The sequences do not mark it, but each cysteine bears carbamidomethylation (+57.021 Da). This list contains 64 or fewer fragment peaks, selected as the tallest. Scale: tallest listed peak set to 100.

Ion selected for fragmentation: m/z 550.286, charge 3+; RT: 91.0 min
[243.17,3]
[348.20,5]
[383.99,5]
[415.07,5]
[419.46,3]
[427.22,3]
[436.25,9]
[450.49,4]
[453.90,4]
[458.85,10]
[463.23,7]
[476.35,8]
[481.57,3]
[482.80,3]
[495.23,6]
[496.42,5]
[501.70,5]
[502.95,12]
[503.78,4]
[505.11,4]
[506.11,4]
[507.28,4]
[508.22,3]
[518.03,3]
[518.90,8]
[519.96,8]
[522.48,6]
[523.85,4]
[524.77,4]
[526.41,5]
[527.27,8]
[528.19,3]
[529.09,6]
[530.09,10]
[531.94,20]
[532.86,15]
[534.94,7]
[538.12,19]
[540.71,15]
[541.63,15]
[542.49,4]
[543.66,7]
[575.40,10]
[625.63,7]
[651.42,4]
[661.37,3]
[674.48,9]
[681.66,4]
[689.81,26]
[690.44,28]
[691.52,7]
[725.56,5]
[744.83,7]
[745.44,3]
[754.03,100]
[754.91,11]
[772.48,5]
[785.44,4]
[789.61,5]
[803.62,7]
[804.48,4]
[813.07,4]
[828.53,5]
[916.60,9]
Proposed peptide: AAGAGATHSPPADLVWK [99%]
Theoretical neutral mass: 1647.8369 Da
Explained intensity: 28%
Backbone bonds with an ion: 5 of 16
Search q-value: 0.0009
Specificity: one end was not made by the enzyme
Marked peaks:
[243.17,3] <n/a>
[348.20,5] <n/a>
[383.99,5] <n/a>
[415.07,5] <n/a>
[419.46,3] <n/a>
[427.22,3] <n/a>
[436.25,9] <n/a>
[450.49,4] <n/a>
[453.90,4] <n/a>
[458.85,10] <n/a>
[463.23,7] <n/a>
[476.35,8] <n/a>
[481.57,3] <n/a>
[482.80,3] <n/a>
[495.23,6] <n/a>
[496.42,5] <n/a>
[501.70,5] <n/a>
[502.95,12] <y15+++>
[503.78,4] <n/a>
[505.11,4] <n/a>
[506.11,4] <n/a>
[507.28,4] <n/a>
[508.22,3] <n/a>
[518.03,3] <n/a>
[518.90,8] <n/a>
[519.96,8] <n/a>
[522.48,6] <n/a>
[523.85,4] <n/a>
[524.77,4] <n/a>
[526.41,5] <n/a>
[527.27,8] <n/a>
[528.19,3] <n/a>
[529.09,6] <n/a>
[530.09,10] <n/a>
[531.94,20] <n/a>
[532.86,15] <n/a>
[534.94,7] <n/a>
[538.12,19] <n/a>
[540.71,15] <n/a>
[541.63,15] <n/a>
[542.49,4] <n/a>
[543.66,7] <n/a>
[575.40,10] <y10++>
[625.63,7] <n/a>
[651.42,4] <n/a>
[661.37,3] <y12++>
[674.48,9] <n/a>
[681.66,4] <n/a>
[689.81,26] <y13++>
[690.44,28] <n/a>
[691.52,7] <n/a>
[725.56,5] <n/a>
[744.83,7] <n/a>
[745.44,3] <n/a>
[754.03,100] <y15++>
[754.91,11] <n/a>
[772.48,5] <n/a>
[785.44,4] <n/a>
[789.61,5] <n/a>
[803.62,7] <n/a>
[804.48,4] <n/a>
[813.07,4] <n/a>
[828.53,5] <y7>
[916.60,9] <n/a>

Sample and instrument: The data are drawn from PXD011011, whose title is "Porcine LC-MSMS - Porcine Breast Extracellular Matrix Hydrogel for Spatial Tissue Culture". The sample is from Sus scrofa domesticus. Sample details: material: decellularized breast fatty tissue extracellular matrix. The enzyme used for digestion was trypsin. Recorded on LTQ Orbitrap Elite. Fragment tolerance: 0.5 m/z.